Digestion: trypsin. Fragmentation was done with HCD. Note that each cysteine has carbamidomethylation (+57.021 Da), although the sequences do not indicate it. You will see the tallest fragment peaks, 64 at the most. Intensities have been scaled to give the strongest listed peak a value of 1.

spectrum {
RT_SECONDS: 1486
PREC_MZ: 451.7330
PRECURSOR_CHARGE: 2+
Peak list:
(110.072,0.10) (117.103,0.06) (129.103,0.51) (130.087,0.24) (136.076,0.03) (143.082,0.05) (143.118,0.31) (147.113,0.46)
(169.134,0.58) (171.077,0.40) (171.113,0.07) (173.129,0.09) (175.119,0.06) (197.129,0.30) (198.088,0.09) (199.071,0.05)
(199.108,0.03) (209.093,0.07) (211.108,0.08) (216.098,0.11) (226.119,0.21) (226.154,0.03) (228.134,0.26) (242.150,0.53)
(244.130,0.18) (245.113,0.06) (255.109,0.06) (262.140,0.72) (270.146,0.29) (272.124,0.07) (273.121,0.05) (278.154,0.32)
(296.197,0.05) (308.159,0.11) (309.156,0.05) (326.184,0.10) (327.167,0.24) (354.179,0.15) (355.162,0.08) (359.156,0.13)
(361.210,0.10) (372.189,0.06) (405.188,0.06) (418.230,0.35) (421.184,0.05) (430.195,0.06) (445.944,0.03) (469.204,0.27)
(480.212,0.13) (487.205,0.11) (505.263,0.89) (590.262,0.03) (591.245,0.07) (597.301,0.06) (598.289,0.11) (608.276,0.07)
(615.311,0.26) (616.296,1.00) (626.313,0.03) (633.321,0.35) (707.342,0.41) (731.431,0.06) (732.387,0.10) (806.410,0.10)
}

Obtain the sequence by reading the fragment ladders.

Precursor record: m/z 451.7330 | charge 2+ | neutral mass 901.451 Da.

With water plus a proton (19.018) as the starting point, the y ladder from the C-terminus reads:
y1 147.113: +128.095 = K
y2 262.140: +115.027 = D
y3 361.210: +99.070 = V
y4 418.230: +57.020 = G
y5 505.263: +87.033 = S
y6 633.321: +128.058 = Q
y7 732.387: +99.066 = V
End of the y ladder to MH+: 170.07 = an unread stretch

b ions in order from the N-terminus, measured from a proton (1.007):
b ion 171.077: +170.070 = an unread stretch
b ion 270.146: +99.069 = V

The steps fix (170.070 Da)VQSGVDK, where a mass stands for residues that they leave open.

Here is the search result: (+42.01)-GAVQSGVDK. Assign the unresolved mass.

Gap 170.070 -> (+42.01)-GA (170.069)
The peptide's calculated mass is 901.451 Da.

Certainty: confident
Annotated peaks: 129.103 is y1-H2O, 130.087 is y1-NH3, 143.082 is a2, 143.118 is internal AV-CO, 147.113 is y1, 171.077 is b2, 171.113 is internal AV, 198.088 is internal QS-H2O, 216.098 is internal QS, 228.134 is internal VQ, 242.150 is a3, 244.130 is y2-H2O, 245.113 is y2-NH3, 255.109 is internal QSG-H2O, 262.140 is y2, 270.146 is b3, 272.124 is internal GVD, 273.121 is internal QSG, 308.159 is y6-H2O++, 359.156 is internal SGVD, 361.210 is y3, 372.189 is internal VQSG, 418.230 is y4, 505.263 is y5, 615.311 is y6-H2O, 616.296 is y6-NH3, 633.321 is y6, 732.387 is y7